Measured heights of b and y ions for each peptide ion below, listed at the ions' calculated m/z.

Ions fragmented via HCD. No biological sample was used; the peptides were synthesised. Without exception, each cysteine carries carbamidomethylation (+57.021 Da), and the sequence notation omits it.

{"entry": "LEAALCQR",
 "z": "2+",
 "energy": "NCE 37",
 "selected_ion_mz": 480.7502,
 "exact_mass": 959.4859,
 "moz": [175.119,243.134,288.650,303.178,314.171,463.208,576.292,647.329,718.366,847.409],
 "RelativeIntensity": [0.13,0.39,0.03,0.08,0.10,0.24,0.27,0.32,1.00,0.31],
 "label": ["y1+","b2+","y4++","y2+","b3+","y3+","y4+","y5+","y6+","y7+"]}

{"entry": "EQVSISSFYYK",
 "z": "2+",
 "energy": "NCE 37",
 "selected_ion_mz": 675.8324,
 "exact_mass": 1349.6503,
 "moz": [147.113,258.108,310.176,357.177,473.239,620.308,707.340,794.372,907.456,994.488,1093.556],
 "RelativeIntensity": [0.50,1.00,1.00,0.24,0.74,0.26,0.22,0.63,0.15,0.39,0.15],
 "label": ["y1+","b2+","y2+","b3+","y3+","y4+","y5+","y6+","y7+","y8+","y9+"]}

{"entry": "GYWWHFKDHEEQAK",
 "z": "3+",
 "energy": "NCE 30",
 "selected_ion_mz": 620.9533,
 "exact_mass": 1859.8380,
 "moz": [147.113,218.150,221.092,371.180,407.171,428.693,475.251,492.741,566.275,593.251,604.294,629.283,634.805,727.844,730.310,741.353,758.326,820.884,822.355,856.380,857.873,984.474,1131.543,1268.602],
 "RelativeIntensity": [0.31,0.09,0.12,0.22,0.21,0.08,0.11,0.08,0.32,0.02,0.19,0.05,0.96,1.00,0.05,0.16,0.04,0.81,0.12,0.13,0.13,0.15,0.18,0.04],
 "label": ["y1+","y2+","b2+","y6++","b3+","y7++","y4+","y8++","y9++","b4+","y5+","b9++","y10++","y11++","b5+","y6+","b11++","y12++","b12++","y7+","b13++","y8+","y9+","y10+"]}

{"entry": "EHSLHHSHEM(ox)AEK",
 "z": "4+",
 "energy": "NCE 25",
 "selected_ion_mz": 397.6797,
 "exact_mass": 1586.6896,
 "moz": [147.113,267.109,302.646,328.812,347.193,354.141,374.498,412.193,424.184,438.188,441.203,481.202,492.714,494.228,561.243,621.259,623.271],
 "RelativeIntensity": [0.55,0.27,0.18,0.82,0.45,0.18,0.27,0.18,0.36,0.18,1.00,0.45,0.64,0.18,0.18,0.09,0.18],
 "label": ["y1+","b2+","b5++","y8+++","y3+","b3+","y9+++","y10+++","y7++","b11+++","y11+++","b12+++","y8++","y4+","y9++","b10++","y5+"]}

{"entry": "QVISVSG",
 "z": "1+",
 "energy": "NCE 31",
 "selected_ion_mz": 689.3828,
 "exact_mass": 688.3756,
 "moz": [163.071,228.134,341.218,428.250,462.256,527.319,614.351],
 "RelativeIntensity": [0.16,1.00,0.75,0.37,0.24,0.26,0.22],
 "label": ["y2+","b2+","b3+","b4+","y5+","b5+","b6+"]}

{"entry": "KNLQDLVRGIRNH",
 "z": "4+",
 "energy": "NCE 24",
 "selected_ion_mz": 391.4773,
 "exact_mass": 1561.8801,
 "moz": [156.077,242.648,243.145,300.161,322.198,323.194,356.229,360.540,376.717,403.227,426.252,431.930,440.921,469.944,478.936,482.794,540.307,596.326,599.315,604.336,660.878],
 "RelativeIntensity": [0.21,0.02,0.06,0.02,0.92,0.03,0.15,0.08,0.07,0.03,0.40,0.03,0.27,0.28,0.38,0.28,1.00,0.22,0.24,0.74,0.09],
 "label": ["y1+","b4++","b2+","b5++","y8+++","b8+++","b3+","y9+++","y6++","y10+++","y7++","b11+++","y11+++","b12+++","y12+++","y8++","y9++","y5+","b5+","y10++","y11++"]}

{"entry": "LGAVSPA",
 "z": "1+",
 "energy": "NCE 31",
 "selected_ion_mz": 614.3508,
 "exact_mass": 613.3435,
 "moz": [171.113,187.108,242.150,274.140,341.218,373.208,428.250,501.267,525.303],
 "RelativeIntensity": [0.18,1.00,0.51,0.75,0.09,0.01,0.22,0.02,0.02],
 "label": ["b2+","y2+","b3+","y3+","b4+","y4+","b5+","y6+","b6+"]}

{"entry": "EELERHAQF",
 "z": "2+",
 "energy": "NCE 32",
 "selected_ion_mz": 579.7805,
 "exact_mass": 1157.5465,
 "moz": [166.086,259.092,294.145,397.693,433.212,450.738,497.241,502.241,515.259,657.320,658.342,787.385,794.379,865.416,900.469,993.475],
 "RelativeIntensity": [0.12,0.53,0.16,0.30,0.50,0.24,1.00,0.11,0.19,0.25,0.39,0.48,0.50,0.89,0.69,0.10],
 "label": ["y1+","b2+","y2+","b6++","b7++","y7++","b8++","y4+","y8++","b5+","y5+","y6+","b6+","b7+","y7+","b8+"]}

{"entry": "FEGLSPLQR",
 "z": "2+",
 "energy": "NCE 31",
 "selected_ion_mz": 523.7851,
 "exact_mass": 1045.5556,
 "moz": [175.119,257.161,277.118,300.677,303.178,334.140,416.262,513.314,600.346,713.430,770.452,899.495],
 "RelativeIntensity": [0.06,0.03,0.33,0.02,0.02,0.27,0.01,0.33,0.49,0.08,1.00,0.14],
 "label": ["y1+","y4++","b2+","y5++","y2+","b3+","y3+","y4+","y5+","y6+","y7+","y8+"]}